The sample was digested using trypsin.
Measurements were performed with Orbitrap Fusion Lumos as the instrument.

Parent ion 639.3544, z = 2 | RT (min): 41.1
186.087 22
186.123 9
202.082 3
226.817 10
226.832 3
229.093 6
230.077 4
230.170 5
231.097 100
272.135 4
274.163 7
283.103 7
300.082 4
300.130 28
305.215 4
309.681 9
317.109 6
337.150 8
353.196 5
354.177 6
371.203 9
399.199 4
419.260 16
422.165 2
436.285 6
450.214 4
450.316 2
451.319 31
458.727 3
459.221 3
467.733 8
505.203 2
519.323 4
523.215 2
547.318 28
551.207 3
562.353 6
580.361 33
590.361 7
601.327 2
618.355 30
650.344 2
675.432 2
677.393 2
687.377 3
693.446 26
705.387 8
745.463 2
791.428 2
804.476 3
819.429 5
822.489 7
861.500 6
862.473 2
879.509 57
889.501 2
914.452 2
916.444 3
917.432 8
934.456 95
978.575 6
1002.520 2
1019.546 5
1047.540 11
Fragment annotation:
y1	451.319
y2	580.361
y3	693.446
y4	822.489
y5	879.509
y6	978.575
b2	186.087
b3	300.130
b4	399.199
y2-H2O	562.353
y3-H2O	675.432
y4-H2O	804.476
y5-H2O	861.500
b3-NH3	283.103
a3	272.135
a4	371.203
tag ion	305.215
Call: ANNVGELEK[+304.2071]
Assignment confidence: 99%
PTMs: a TMTpro tag on K9; Chemical formula: C48[13C]7H93N13[15N]2O19; Intensity explained: 36%; Cleavages seen: 7 of 8; Stretches of unproven order: A1-N2